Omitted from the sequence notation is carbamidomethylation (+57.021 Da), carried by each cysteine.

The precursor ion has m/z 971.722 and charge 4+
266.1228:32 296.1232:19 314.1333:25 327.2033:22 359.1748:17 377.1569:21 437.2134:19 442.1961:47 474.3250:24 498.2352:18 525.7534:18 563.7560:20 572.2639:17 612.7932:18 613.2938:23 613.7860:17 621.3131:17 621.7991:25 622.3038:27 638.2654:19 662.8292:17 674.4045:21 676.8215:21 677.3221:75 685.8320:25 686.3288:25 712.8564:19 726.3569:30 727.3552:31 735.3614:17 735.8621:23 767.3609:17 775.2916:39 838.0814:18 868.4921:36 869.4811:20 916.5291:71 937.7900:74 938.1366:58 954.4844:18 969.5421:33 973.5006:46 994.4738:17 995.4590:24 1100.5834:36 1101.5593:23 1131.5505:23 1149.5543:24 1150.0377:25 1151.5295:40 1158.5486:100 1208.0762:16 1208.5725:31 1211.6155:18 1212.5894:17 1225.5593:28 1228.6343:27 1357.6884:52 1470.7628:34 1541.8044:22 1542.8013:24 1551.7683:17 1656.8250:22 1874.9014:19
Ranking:
- QHQFDKVEMVQVVPSEQSMDALEQMTGHAETILK, probability 0.99
Backbone bonds with an ion: 17 of 33
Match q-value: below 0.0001
Source protein: Serine--tRNA ligase (serS, Q1LQJ5)
Position in protein: 287-320
Protein's organism: Cupriavidus metallidurans
Neutral mass: 3882.859 Da
Peak assignments:
y4: 474.3250
y6: 674.4045
y8: 868.4921
y9: 969.5421
y10: 1100.5834
y11: 1228.6343
y12: 1357.6884
y13: 1470.7628
y14: 1541.8044
y15: 1656.8250
y17: 1874.9014
y21(2+): 1158.5486
y22(2+): 1208.0762
b2: 266.1228
b9(2+): 572.2639
b10(2+): 621.7991
b11(2+): 685.8320
b12(2+): 735.3614
y11-NH3: 1211.6155
y21-H2O(2+): 1149.5543
y21-NH3(2+): 1150.0377
b3-NH3: 377.1569
b5-H2O: 638.2654
b6-NH3: 767.3609
b8-H2O: 994.4738
b8-NH3: 995.4590
b8-NH3(2+): 498.2352
b9-NH3(2+): 563.7560
b10-NH3: 1225.5593
b10-H2O(2+): 612.7932
b10-NH3(2+): 613.2938
b11-H2O(2+): 676.8215
b11-NH3(2+): 677.3221
b12-H2O(2+): 726.3569
b13-NH3: 1551.7683
internal PSE-H2O: 296.1232
internal PSE: 314.1333
internal VQV: 327.2033
internal MVQ: 359.1748
internal PSEQ: 442.1961
b10(2+) iso1: 622.3038
b11(2+) iso1: 686.3288
b12(2+) iso1: 735.8621
y22(2+) iso1: 1208.5725
y14 iso1: 1542.8013

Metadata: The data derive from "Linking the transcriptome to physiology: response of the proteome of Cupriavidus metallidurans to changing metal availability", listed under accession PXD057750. The sample was prepared from Cupriavidus metallidurans CH34. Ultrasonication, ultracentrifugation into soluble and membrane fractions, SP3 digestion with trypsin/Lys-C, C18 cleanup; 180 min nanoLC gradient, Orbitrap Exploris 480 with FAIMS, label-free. The sample: medium: Tris-buffered mineral salt medium with sodium gluconate. Protein digestion was performed with trypsin. MS2 spectra: HCD, acquired on Orbitrap Exploris 480.